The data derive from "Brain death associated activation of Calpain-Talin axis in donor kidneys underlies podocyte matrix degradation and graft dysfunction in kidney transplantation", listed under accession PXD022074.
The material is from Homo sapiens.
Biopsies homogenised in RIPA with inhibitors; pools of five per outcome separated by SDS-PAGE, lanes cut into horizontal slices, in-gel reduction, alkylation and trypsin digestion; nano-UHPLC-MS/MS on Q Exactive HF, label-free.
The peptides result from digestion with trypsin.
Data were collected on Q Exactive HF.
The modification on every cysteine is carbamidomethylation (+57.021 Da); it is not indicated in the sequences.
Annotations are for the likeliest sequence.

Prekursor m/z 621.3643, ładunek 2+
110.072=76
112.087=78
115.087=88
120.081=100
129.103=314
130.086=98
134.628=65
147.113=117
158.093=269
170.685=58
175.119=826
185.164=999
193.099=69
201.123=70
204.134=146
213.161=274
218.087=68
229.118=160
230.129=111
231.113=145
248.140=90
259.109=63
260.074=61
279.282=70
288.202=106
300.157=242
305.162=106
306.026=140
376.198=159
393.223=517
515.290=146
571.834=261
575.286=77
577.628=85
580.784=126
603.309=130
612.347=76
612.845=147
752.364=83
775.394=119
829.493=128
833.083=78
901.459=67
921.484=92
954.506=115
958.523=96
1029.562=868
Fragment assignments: 185.164 is a2; 1029.562 is y9; 129.103 is y1-H2O; 213.161 is b2; 571.834 is y10^2+; 300.157 is int(AEV); 229.118 is int(EV); 612.845 is prec-NH3^2+; 204.134 is y2; 515.290 is y9^2+; 829.493 is y7; 147.113 is y1; 130.086 is y1-NH3; 958.523 is y8; 112.087 is imm(R-NH3); 612.347 is prec-H2O^2+; 201.123 is int(EV-CO)
Suggested sequence: VIAEVREQLGK
Match confidence: near certain, 99%
Competing matches: none
Molecular formula: C54H96N16O17; Precursor mass error: +0.1 ppm; Share of listed intensity explained: 50%; Backbone bonds with an ion: 6 of 10; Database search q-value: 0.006; Protein: Beta-1-syntrophin (SNTB1, Q13884); Position in protein: 304-314; Precursor neutral mass: 1240.714 Da; Residues the ladder does not order: V5-L9